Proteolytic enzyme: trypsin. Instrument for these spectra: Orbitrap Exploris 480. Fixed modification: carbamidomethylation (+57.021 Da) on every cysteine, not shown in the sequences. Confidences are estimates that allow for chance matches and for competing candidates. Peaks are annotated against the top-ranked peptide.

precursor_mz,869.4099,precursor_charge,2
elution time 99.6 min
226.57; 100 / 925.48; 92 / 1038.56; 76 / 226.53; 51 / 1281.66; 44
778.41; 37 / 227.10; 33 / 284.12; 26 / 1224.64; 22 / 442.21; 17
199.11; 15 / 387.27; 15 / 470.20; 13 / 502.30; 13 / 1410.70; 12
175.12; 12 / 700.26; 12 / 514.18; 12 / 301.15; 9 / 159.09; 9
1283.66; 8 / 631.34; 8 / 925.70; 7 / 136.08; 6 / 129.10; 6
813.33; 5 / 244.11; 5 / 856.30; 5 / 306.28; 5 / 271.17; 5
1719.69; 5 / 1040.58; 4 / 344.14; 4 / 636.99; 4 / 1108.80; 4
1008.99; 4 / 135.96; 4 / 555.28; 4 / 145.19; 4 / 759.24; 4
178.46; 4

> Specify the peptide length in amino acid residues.
14 residues long.

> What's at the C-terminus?
The residue is arginine (R).

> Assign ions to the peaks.
imm. W 159.09
y_1 175.12
internal-PE-CO 199.11
internal-PE 227.10
internal-GW 244.11
internal-PEG 284.12
y_3 387.27
internal-PEGW 470.20
y_4 502.30
b_5 514.18
y_5 631.34
b_6 700.26
y_6 778.41
b_7 813.33
y_7 925.48
y_8 1038.56
y_9 1224.64
y_10 1281.66
y_11 1410.70

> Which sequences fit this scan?
1) DDPEGWLFFEDVLR (very high)